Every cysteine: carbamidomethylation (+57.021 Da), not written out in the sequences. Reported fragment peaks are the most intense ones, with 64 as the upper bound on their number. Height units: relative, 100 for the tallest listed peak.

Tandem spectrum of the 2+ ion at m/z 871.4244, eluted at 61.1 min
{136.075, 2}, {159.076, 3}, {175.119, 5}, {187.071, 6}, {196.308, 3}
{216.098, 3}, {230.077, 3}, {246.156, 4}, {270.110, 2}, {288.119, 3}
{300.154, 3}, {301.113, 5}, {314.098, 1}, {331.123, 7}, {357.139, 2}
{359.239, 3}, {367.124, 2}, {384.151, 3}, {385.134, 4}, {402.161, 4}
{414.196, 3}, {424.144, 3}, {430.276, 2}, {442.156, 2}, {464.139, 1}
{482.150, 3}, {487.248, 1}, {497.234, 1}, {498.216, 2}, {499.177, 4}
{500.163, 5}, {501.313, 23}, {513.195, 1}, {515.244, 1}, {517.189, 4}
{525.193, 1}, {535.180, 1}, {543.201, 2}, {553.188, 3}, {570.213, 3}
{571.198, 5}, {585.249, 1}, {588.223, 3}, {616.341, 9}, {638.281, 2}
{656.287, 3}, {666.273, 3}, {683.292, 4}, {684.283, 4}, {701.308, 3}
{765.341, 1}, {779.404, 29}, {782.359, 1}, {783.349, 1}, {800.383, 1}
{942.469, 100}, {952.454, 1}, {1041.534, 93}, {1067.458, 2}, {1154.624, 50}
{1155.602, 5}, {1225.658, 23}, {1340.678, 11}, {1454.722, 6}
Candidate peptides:
1. GETNDALVYYDAAIAR	99%
Modifications: none | Theoretical neutral mass: 1740.8319 Da | Explained intensity: 90% | Bonds covered: 14 of 15 | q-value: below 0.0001 | Protein: Tetratricopeptide repeat and J domain-containing co-chaperone DNJ1 (SMACR_08314, A0A8S8ZQ28) | Taxon: Sordaria macrospora | Residues whose order the peaks leave open: G1-E2
Fragment annotation: 175.119 y_1; 246.156 y_2; 359.239 y_3; 430.276 y_4; 501.313 y_5; 616.341 y_6; 779.404 y_7; 942.469 y_8; 1041.534 y_9; 1154.624 y_10; 1225.658 y_11; 1340.678 y_12; 1454.722 y_13; 187.071 b_2; 288.119 b_3; 402.161 b_4; 517.189 b_5; 588.223 b_6; 701.308 b_7; 800.383 b_8; 270.110 b_3-H2O; 384.151 b_4-H2O; 385.134 b_4-NH3; 499.177 b_5-H2O; 500.163 b_5-NH3; 570.213 b_6-H2O; 571.198 b_6-NH3; 683.292 b_7-H2O; 684.283 b_7-NH3; 782.359 b_8-H2O; 783.349 b_8-NH3; 159.076 a_2; 216.098 int TN; 230.077 int ND; 300.154 int DAL; 301.113 int NDA; 331.123 int TND; 414.196 int NDAL; 513.195 int YYDA; 136.075 Imm-Y

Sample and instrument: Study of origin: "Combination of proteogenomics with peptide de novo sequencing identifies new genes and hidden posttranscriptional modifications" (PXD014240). The sample was sourced from Sordaria macrospora. Sample details: strain: R19027 (wild type); genotype: wild type; genome: PRJNA391581; material: mycelium; time: 7 days; medium: BMM liquid medium; method: trypsin digestion, pH 8. Enzyme: trypsin.